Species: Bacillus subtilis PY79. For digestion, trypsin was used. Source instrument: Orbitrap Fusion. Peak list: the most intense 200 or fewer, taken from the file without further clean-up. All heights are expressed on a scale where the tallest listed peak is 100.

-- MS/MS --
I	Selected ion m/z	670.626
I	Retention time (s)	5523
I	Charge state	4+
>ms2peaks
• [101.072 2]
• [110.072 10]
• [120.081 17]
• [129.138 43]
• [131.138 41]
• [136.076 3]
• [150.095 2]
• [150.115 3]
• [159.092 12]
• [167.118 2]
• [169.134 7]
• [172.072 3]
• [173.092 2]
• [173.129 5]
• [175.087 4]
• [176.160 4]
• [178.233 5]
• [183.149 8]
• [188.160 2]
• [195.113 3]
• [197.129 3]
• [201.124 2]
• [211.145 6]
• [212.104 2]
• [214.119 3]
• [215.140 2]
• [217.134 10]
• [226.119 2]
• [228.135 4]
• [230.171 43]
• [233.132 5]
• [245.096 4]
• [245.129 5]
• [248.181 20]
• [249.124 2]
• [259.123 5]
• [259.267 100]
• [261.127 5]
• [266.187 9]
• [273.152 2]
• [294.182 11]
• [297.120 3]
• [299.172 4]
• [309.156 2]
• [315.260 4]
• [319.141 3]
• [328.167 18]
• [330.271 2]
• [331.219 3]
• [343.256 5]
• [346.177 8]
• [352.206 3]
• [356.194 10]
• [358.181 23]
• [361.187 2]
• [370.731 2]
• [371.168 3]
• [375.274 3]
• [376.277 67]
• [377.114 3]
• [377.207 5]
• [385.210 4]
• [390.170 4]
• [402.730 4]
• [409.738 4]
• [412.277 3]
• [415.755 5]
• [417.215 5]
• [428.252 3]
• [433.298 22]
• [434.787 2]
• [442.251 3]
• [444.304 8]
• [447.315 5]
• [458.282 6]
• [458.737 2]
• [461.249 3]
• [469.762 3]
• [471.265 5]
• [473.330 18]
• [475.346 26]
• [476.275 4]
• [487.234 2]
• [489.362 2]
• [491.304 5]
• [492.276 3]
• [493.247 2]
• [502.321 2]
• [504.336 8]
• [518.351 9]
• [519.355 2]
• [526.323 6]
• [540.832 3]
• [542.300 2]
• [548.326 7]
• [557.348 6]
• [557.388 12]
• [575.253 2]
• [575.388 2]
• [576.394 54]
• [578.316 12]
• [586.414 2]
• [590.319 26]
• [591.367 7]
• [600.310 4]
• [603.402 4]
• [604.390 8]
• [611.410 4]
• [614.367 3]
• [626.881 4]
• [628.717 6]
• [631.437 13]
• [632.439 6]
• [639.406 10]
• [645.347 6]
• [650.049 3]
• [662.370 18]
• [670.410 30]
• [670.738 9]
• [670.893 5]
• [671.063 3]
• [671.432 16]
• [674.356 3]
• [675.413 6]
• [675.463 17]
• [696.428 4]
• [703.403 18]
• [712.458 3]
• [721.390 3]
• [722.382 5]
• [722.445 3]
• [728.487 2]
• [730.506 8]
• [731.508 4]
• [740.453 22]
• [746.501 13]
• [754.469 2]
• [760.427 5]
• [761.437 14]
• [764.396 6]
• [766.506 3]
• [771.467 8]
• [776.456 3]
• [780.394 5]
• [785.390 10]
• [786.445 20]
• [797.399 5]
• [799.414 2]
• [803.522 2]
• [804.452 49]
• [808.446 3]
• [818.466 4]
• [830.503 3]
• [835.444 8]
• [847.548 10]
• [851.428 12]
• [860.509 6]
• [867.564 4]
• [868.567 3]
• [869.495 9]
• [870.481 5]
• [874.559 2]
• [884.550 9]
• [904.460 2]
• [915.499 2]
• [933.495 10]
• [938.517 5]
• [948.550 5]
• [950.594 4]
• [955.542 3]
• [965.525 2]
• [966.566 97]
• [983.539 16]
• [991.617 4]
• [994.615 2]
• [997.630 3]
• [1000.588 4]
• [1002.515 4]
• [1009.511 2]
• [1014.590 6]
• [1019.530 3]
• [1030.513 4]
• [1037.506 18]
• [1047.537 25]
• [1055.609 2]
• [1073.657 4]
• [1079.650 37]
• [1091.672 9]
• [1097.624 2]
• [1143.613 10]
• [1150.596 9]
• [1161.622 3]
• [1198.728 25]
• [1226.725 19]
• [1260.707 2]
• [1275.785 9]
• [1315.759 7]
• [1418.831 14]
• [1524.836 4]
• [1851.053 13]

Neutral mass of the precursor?
Evaluating 4 × (m/z − 1.00728) gives 2678.475 Da.

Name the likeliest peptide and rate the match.
[TMT6plex]-M[Oxidation]VNLTPIM[Oxidation]IEGQPFTAVTVK[TMT6plex] [0.99]

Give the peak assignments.
y1 = 376.277; y2 = 475.346; y3 = 576.394; y4 = 675.463; y5 = 746.501; y6 = 847.548; y7 = 994.615; y8 = 1091.672; b1 = 377.207; b2 = 476.275; b3 = 590.319; b4 = 703.403; b5 = 804.452; b7 = 1014.590; b8 = 1161.622; y5-H2O = 728.487; y8-H2O = 1073.657; b2-CH4SO = 412.277; b3-CH4SO = 526.323; b4-CH4SO = 639.406; b5-CH4SO = 740.453; b5-H2O = 786.445; b7-CH4SO = 950.594; b8-CH4SO = 1097.624; b8-H2O = 1143.613; b12-CH4SO = 1524.836; a4 = 675.413; a5 = 776.456; internal PFT-H2O = 328.167; internal PFT = 346.177; internal PIM[Oxidation] = 358.181; internal M[Oxidation]IE = 390.170; internal PFTA = 417.215; internal VNLT = 428.252; internal PIM[Oxidation]I = 471.265; internal PIM[Oxidation]IE = 600.310; Imm-Q = 101.072; Imm-F = 120.081; whole tag = 230.171; reporter = 129.138; reporter = 131.138

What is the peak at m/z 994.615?
m/z 994.615 is y7: the last 7 residues (FTAVTVK), charge 1+.